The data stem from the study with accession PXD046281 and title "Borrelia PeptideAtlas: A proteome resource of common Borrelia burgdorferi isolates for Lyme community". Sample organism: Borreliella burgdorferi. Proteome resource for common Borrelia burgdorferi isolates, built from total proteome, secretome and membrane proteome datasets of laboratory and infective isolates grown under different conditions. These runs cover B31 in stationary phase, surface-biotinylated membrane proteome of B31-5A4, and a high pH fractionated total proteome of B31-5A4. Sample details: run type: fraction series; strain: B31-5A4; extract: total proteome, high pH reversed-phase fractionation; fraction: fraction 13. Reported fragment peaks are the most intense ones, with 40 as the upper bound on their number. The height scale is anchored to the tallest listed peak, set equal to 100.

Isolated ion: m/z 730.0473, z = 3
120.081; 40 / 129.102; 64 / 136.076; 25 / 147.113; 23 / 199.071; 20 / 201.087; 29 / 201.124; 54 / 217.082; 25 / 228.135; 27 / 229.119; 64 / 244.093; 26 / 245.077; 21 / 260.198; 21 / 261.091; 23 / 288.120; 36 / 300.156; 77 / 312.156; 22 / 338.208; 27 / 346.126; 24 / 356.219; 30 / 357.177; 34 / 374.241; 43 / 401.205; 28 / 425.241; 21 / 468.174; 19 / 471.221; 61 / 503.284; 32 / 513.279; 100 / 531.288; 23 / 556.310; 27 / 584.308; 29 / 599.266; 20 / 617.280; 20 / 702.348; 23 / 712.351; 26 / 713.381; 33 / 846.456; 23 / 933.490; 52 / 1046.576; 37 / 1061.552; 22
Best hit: no confident match
Measured neutral mass: 2187.120 Da